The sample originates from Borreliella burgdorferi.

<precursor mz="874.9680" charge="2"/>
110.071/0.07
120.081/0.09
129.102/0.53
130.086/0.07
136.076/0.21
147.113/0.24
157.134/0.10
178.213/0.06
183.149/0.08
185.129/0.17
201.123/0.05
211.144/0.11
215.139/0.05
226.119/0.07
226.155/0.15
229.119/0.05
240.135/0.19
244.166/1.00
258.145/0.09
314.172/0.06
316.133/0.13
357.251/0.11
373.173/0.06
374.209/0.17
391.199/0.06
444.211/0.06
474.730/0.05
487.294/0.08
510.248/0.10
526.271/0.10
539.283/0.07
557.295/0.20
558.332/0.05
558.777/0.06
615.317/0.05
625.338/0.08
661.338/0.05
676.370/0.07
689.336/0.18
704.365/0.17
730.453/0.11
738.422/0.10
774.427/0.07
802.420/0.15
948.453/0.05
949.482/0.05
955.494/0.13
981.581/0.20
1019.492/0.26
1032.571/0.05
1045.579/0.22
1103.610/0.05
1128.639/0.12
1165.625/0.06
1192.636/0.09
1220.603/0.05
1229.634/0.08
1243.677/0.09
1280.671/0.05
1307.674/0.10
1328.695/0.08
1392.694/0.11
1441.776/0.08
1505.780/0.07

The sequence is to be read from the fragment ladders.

In neutral form, the 2+ precursor at m/z 874.9680 has a mass of 1747.921 Da.

For the y series, read from the C-terminus and start from water plus a proton (19.018):
y1 147.113: +128.095 = K
y2 244.166: +97.053 = P
y3 357.251: +113.085 = L/I
y(n) 730.453: +373.202 = an unread stretch
y(n) 1045.579: +315.126 = a gap that may be E + W (this step gives no order)
y(n) 1192.636: +147.057 = F
y(n) 1307.674: +115.038 = D
Interval from the last y ion to the full peptide (MH+): 441.25 = an unread stretch

b ladder as read from the N-terminus, with a proton (1.007) as the base:
b2 185.129: +184.122 = a gap that may be A + L/I (this step gives no order)
b3 314.172: +129.043 = E
b5 557.295: +243.123 = a gap that may be D + K, or R + S (this step gives no order)
b6 704.365: +147.070 = F
b8 948.453: +244.088 = a gap that may be D + E, or M(+15.99) + P (this step gives no order)
b9 1019.492: +71.039 = A
b11 1229.634: +210.142 = a gap that may be L/I + P (this step gives no order)
b12 1392.694: +163.060 = Y
b13 1505.780: +113.086 = L/I
(MH+ - H2O) less the final b ion: 225.14 = a gap that may be K + P (this step gives no order)

Between the cleavages of b 314.172 and y 1307.674, by the precursor mass: 128.09 = K

Reading, N- to C-terminus: (184.122 Da)EKDF(244.088 Da)A(210.142 Da)YLPK (unresolved stretches are given as masses). L stands for leucine or isoleucine, which have the same mass.

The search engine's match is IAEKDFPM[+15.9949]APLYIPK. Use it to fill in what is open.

The gap of 184.122 is IA, calculated 184.121.
The gap of 244.088 is PM[+15.9949], calculated 244.088.
The gap of 210.142 is PL, calculated 210.137.
Whole peptide: calculated 1747.922 Da, measured 1747.921.

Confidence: near certain
Assigned peaks:
244.166,y2
129.102,y1-H2O
1019.492,b9
147.113,y1
1045.579,y9
136.076,imm(Y)
981.581,y9-CH4SO
557.295,b5
240.135,int EK-H2O
689.336,int PM[+15.9949]APLY
374.209,int PLY
704.365,b6
185.129,b2
226.155,y2-H2O
955.494,b9-CH4SO
316.133,int PM[+15.9949]A
1128.639,y10-CH4SO
357.251,y3
1392.694,b12
211.144,int PL
730.453,y6
526.271,int PM[+15.9949]APL
157.134,a2
1307.674,y11
510.248,b9^2
258.145,int EK
1192.636,y10
120.081,imm(F)
1243.677,y11-CH4SO
1229.634,b11
1328.695,b12-CH4SO
183.149,int PL-CO
1441.776,b13-CH4SO
487.294,int PLYI
539.283,b5-H2O
1505.780,b13
676.370,a6
130.086,y1-NH3
558.777,b10^2
314.172,b3
391.199,int KDF
373.173,int EKD
444.211,int AEKD
1165.625,b11-CH4SO
474.730,b8^2
615.317,b11^2
948.453,b8